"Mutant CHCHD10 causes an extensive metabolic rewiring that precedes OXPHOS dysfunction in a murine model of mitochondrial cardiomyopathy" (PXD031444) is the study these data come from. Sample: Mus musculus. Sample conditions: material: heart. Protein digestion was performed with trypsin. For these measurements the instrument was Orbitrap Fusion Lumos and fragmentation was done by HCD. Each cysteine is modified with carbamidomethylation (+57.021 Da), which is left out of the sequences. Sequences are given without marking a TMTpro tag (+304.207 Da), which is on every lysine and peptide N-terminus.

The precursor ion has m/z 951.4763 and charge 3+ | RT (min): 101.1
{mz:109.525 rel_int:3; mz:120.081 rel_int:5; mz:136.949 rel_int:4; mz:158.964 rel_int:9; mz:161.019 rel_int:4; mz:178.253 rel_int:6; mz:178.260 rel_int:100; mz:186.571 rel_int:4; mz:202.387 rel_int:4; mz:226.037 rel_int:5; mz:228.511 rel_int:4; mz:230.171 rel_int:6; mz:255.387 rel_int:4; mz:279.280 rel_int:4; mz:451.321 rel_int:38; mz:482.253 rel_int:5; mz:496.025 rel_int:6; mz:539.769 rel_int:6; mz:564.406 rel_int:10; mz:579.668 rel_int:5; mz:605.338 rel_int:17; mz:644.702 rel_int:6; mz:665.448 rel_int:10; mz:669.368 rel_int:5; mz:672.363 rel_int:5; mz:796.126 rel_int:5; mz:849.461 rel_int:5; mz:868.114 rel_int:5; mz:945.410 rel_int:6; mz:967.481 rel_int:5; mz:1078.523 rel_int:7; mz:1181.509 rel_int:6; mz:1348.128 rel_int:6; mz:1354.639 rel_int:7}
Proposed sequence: WNPFNDFEIASCSEDATIK
Chance of being right: 0.90
Modified residues: only the fixed ones
Molecular formula: C115[13C]14H192N26[15N]4O40S
Monoisotopic mass: 2851.3984 Da
Error: +3.0 ppm
Backbone bonds with an ion: 7 of 18
Protein: Coronin-2A (Coro2a, Q8C0P5)
Position in protein: 90-108
Peak labels:
{mz:109.525 rel_int:3 ion:unknown; mz:120.081 rel_int:5 ion:immonium F; mz:136.949 rel_int:4 ion:unknown; mz:158.964 rel_int:9 ion:unknown; mz:161.019 rel_int:4 ion:unknown; mz:178.253 rel_int:6 ion:unknown; mz:178.260 rel_int:100 ion:unknown; mz:186.571 rel_int:4 ion:unknown; mz:202.387 rel_int:4 ion:unknown; mz:226.037 rel_int:5 ion:unknown; mz:228.511 rel_int:4 ion:unknown; mz:230.171 rel_int:6 ion:unknown; mz:255.387 rel_int:4 ion:unknown; mz:279.280 rel_int:4 ion:unknown; mz:451.321 rel_int:38 ion:y1; mz:482.253 rel_int:5 ion:unknown; mz:496.025 rel_int:6 ion:unknown; mz:539.769 rel_int:6 ion:unknown; mz:564.406 rel_int:10 ion:y2; mz:579.668 rel_int:5 ion:unknown; mz:605.338 rel_int:17 ion:b2; mz:644.702 rel_int:6 ion:unknown; mz:665.448 rel_int:10 ion:y3; mz:669.368 rel_int:5 ion:unknown; mz:672.363 rel_int:5 ion:unknown; mz:796.126 rel_int:5 ion:unknown; mz:849.461 rel_int:5 ion:b4; mz:868.114 rel_int:5 ion:unknown; mz:945.410 rel_int:6 ion:unknown; mz:967.481 rel_int:5 ion:unknown; mz:1078.523 rel_int:7 ion:b6; mz:1181.509 rel_int:6 ion:unknown; mz:1348.128 rel_int:6 ion:unknown; mz:1354.639 rel_int:7 ion:b8}